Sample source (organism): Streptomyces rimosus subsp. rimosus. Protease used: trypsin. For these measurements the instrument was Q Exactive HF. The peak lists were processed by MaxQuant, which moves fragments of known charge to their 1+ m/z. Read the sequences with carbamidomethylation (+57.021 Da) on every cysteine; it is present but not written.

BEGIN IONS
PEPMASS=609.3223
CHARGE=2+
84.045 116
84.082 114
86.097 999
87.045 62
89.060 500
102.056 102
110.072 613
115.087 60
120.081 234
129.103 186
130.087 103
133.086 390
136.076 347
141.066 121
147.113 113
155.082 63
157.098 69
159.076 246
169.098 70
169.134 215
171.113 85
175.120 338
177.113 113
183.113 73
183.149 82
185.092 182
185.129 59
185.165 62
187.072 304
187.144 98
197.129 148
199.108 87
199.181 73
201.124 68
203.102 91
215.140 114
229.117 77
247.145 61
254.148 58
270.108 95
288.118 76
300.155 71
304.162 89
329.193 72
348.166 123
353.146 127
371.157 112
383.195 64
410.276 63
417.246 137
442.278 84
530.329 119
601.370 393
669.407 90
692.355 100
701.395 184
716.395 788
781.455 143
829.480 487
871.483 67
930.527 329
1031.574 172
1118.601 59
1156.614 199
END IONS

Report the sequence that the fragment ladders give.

The 2+ precursor ion, m/z 609.3223, has neutral mass 1216.630 Da.

From the C-terminus, the y series, with water plus one proton (19.018) as its origin:
y1 175.120: +156.102 = R
y2 304.162: +129.042 = E
y3 417.246: +113.084 = L/I
y4 530.329: +113.083 = L/I
y5 601.370: +71.041 = A
y6 716.395: +115.025 = D
y7 829.480: +113.085 = L/I
y8 930.527: +101.047 = T
y9 1031.574: +101.047 = T
Difference between MH+ and the last y ion: 186.06 = a gap that may be W, or A + D, or E + G (this step gives no order)

b-ion series, N-terminus onward, starting at 1.007 (a proton):
b ion 187.072: +186.065 = a gap that may be W, or A + D, or E + G (this step gives no order)
b ion 288.118: +101.046 = T

These singly charged ions give only part of the sequence: <186.065>TTLDALLER. Any L could be I.

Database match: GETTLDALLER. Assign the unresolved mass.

186.065: GE, 186.064 by calculation
Whole peptide: calculated 1216.630 Da, measured 1216.630.

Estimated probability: 99%
Peak identities:
84.045	imm E-H2O
86.097	imm L/I
102.056	imm E
159.076	a2
175.120	y1
185.092	int. TT-H2O
185.129	int. AL
187.072	b2
187.144	int. TL-CO
197.129	int. TL-H2O
201.124	int. LD-CO
203.102	int. TT
215.140	int. TL
229.117	int. LD
270.108	b3-H2O
288.118	b3
300.155	int. LDA
304.162	y2
371.157	b4-H2O
417.246	y3
530.329	y4
601.370	y5
716.395	y6
829.480	y7
930.527	y8
1031.574	y9